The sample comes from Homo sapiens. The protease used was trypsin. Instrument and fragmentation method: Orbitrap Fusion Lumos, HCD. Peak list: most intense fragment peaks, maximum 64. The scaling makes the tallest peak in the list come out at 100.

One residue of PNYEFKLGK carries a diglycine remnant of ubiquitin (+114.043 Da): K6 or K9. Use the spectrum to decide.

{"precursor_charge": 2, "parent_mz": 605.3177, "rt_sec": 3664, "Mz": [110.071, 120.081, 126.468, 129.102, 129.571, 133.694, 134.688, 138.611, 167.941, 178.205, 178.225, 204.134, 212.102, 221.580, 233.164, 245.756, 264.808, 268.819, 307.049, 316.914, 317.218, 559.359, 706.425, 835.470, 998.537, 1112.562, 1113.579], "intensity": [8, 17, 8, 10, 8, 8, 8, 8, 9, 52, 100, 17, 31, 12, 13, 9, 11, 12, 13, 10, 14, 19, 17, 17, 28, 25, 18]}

The peptide is PNYEFK(gg)LGK, with the modification on K6. The modification must be on K6, not on K9, to fit y(2) at 204.134 and y(3) at 317.218.

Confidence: firm
Marked peaks:
212.102	b(2)
998.537	y(7)
1112.562	y(8)
559.359	y(4)
706.425	y(5)
120.081	immonium F
204.134	y(2)
835.470	y(6)
317.218	y(3)
129.102	y(1)-H2O